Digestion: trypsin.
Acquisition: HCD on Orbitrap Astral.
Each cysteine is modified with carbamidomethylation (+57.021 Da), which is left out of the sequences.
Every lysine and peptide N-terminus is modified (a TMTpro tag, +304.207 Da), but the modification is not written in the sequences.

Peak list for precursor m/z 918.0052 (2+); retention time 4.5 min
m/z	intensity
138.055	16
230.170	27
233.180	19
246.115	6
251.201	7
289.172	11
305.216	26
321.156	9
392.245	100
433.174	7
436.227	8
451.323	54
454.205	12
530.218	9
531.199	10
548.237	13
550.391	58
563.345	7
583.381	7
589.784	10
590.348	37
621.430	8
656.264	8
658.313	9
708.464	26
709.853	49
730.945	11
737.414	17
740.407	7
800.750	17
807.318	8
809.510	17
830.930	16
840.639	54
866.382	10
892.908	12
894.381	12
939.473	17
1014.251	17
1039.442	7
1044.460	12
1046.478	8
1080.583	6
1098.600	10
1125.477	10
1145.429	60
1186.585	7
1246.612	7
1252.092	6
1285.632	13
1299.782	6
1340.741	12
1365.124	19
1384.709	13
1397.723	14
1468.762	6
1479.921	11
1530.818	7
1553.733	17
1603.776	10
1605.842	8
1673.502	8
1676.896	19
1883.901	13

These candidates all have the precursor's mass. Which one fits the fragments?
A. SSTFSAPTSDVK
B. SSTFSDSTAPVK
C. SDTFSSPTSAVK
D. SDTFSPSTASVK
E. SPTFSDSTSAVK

E fits best.

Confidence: firm, 99%
Peak assignments:
305.216 → whole tag
392.245 → b(1)
451.323 → y(1)
548.237 → int. PTFSD
550.391 → y(2)
590.348 → b(3)
621.430 → y(3)
708.464 → y(4)
737.414 → b(4)
809.510 → y(5)
939.473 → b(6)
1080.583 → y(8)-H2O
1098.600 → y(8)
1285.632 → b(10)
1384.709 → b(11)